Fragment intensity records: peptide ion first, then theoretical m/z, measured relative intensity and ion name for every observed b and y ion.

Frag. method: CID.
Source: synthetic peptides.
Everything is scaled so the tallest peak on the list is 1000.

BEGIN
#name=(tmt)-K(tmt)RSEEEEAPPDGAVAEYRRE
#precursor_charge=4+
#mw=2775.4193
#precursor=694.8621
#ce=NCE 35
# peak_mz	intensity	assignment
230.635	20	y3^2+
248.515	20	b2^3+
304.162	20	y2
312.167	40	y4^2+
350.849	20	y9^3+
372.268	20	b2^2+
415.784	10	b3^2+
449.582	20	b7^3+
461.741	60	y7^2+
473.261	50	b8^3+
480.306	50	b4^2+
505.612	50	b9^3+
520.586	20	y14^3+
525.770	530	y9^2+
544.827	60	b5^2+
563.601	20	y15^3+
576.305	40	b11^3+
583.283	20	y10^2+
587.428	40	b1
595.312	70	b12^3+
606.615	70	y16^3+
609.348	90	b6^2+
618.991	50	b13^3+
623.326	50	y4
631.810	40	y11^2+
649.629	30	y17^3+
652.014	80	b14^3+
673.869	1000	b7^2+
675.693	10	b15^3+
678.640	100	y18^3+
680.336	240	y12^2+
709.388	150	b8^2+
715.855	40	y13^2+
718.707	10	b16^3+
730.673	20	y19^3+
757.914	10	b9^2+
773.062	10	b17^3+
780.376	50	y14^2+
806.441	90	b10^2+
823.406	20	y6
825.096	30	b18^3+
830.561	20	b3
844.897	40	y15^2+
863.954	270	b11^2+
877.129	20	b19^3+
892.465	70	b12^2+
909.419	30	y16^2+
927.984	130	b13^2+
959.604	10	b4
977.518	20	b14^2+
1013.036	10	b15^2+
1017.456	20	y18^2+
1050.533	10	y9
1077.558	40	b16^2+
1417.769	20	b8
END

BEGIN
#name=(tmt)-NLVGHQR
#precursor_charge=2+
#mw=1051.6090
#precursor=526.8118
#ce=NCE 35
# peak_mz	intensity	assignment
175.119	260	y1
249.133	10	y4^2+
298.667	10	y5^2+
303.178	90	y2
344.213	440	b1
375.727	170	b5^2+
440.236	810	y3
457.297	450	b2
497.258	1000	y4
556.366	460	b3
596.326	420	y5
613.387	430	b4
709.410	410	y6
750.446	480	b5
878.505	470	b6
END

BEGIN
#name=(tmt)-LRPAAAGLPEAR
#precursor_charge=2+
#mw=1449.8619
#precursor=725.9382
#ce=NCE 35
# peak_mz	intensity	assignment
246.156	480	y2
343.254	80	b1
433.774	20	b7^2+
472.251	80	y4
476.764	50	y10^2+
490.316	80	b8^2+
499.355	200	b2
538.843	40	b9^2+
554.815	40	y11^2+
585.336	20	y5
603.364	260	b10^2+
638.882	170	b11^2+
642.357	40	y6
667.445	20	b4
713.394	40	y7
738.482	30	b5
784.431	30	y8
809.519	30	b6
855.468	20	y9
866.541	70	b7
952.521	780	y10
979.625	340	b8
1076.678	20	b9
1205.720	1000	b10
1276.757	200	b11
END

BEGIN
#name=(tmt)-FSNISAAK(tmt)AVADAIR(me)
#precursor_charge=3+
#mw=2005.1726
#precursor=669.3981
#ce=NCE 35
# peak_mz	intensity	assignment
189.135	10	y1
373.256	340	y3
377.239	60	b1
464.271	20	b2
488.283	20	y4
543.845	30	y8^2+
559.320	50	y5
578.314	80	b3
579.364	70	y9^2+
614.882	30	y10^2+
639.385	230	b8^2+
658.388	100	y6
674.903	120	b9^2+
691.398	60	b4
714.940	50	y12^2+
724.437	160	b10^2+
729.425	70	y7
759.956	100	b11^2+
771.962	60	y13^2+
778.430	40	b5
815.478	190	y14^2+
817.469	1000	b12^2+
849.467	30	b6
852.988	470	b13^2+
909.530	250	b14^2+
920.504	20	b7
1086.683	10	y8
1157.720	10	y9
1315.790	10	y11
END

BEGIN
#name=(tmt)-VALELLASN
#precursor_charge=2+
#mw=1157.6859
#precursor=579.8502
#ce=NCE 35
# peak_mz	intensity	assignment
220.093	389	y2
291.130	278	y3
404.214	111	y4
517.298	83	y5
642.402	111	b4
755.486	361	b5
868.570	889	b6
939.608	1000	b7
1026.640	194	b8
END

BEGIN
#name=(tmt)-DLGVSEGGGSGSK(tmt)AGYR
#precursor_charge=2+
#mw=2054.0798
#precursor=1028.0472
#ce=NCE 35
# peak_mz	intensity	assignment
345.197	80	b1
395.204	10	y3
458.281	40	b2
466.241	20	y4
515.303	90	b3
613.328	40	y11^2+
614.371	100	b4
701.403	60	b5
721.365	30	y13^2+
770.899	20	y14^2+
795.430	20	b13^2+
799.410	40	y15^2+
823.499	20	y5
830.446	140	b6
855.952	1000	y16^2+
859.460	20	b15^2+
887.467	30	b7
910.531	20	y6
940.991	80	b16^2+
944.489	30	b8
967.552	40	y7
1001.510	70	b9
1054.584	30	y8
1088.542	20	b10
1111.606	30	y9
1145.564	20	b11
1168.627	40	y10
1225.649	240	y11
1354.691	50	y12
1441.723	160	y13
1540.792	20	y14
1589.854	20	b13
1597.813	80	y15
1660.891	20	b14
1710.897	90	y16
1880.975	60	b16
END

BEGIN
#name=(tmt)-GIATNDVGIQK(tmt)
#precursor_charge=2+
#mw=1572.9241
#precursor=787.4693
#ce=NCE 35
# peak_mz	intensity	assignment
287.192	110	b1
376.276	230	y1
400.276	220	b2
444.771	10	y6^2+
471.313	210	b3
504.334	280	y2
572.361	120	b4
617.418	90	y3
674.440	420	y4
686.403	120	b5
801.430	1000	b6
888.535	120	y6
900.499	240	b7
957.520	130	b8
1002.578	130	y7
1070.604	200	b9
1103.626	200	y8
1174.663	280	y9
1198.663	200	b10
1287.747	40	y10
END

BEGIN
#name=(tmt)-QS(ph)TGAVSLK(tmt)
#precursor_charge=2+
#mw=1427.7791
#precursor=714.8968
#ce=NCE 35
# peak_mz	intensity	assignment
358.229	220	b1
373.752	10	y5^2+
376.276	490	y1
402.263	30	y6^2+
489.360	210	y2
525.227	80	b2
576.392	430	y3
626.275	60	b3
675.460	1000	y4
683.296	430	b4
746.497	130	y5
754.333	180	b5
803.519	430	y6
853.402	310	b6
904.567	700	y7
940.434	10	b7
1053.518	80	b8
1071.565	100	y8
END